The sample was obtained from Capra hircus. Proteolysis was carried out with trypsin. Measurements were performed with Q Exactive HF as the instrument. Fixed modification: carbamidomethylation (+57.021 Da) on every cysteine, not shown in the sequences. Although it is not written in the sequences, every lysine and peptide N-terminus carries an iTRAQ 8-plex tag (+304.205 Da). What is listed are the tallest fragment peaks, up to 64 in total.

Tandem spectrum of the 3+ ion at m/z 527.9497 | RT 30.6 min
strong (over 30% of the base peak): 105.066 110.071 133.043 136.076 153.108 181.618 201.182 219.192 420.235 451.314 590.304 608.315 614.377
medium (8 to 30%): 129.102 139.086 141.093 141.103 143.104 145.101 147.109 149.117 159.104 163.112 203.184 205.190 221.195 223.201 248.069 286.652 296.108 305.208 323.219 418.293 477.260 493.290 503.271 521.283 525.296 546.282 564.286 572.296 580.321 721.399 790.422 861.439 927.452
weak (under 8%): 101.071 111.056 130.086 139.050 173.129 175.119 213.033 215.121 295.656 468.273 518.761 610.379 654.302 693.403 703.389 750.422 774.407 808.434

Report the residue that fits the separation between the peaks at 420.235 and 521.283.
The step is 101.048; threonine (T) has residue mass 101.048 and matches it.

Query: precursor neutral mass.
1580.827 Da, i.e. (m/z − 1.00728) × 3.

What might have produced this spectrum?
DTSISCYK [near certain]

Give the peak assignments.
451.314 = y1; 614.377 = y2; 774.407 = y3; 861.439 = y4; 420.235 = b1; 521.283 = b2; 608.315 = b3; 721.399 = b4; 808.434 = b5; 503.271 = b2-H2O; 590.304 = b3-H2O; 703.389 = b4-H2O; 790.422 = b5-H2O; 493.290 = a2; 580.321 = a3; 693.403 = a4; 248.069 = SC internal; 133.043 = Imm-C(cam); 136.076 = Imm-Y; 305.208 = whole tag

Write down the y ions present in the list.
y1, y2, y3 and y4.

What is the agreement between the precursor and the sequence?
-3.6 ppm, based on a calculated m/z of 527.9516.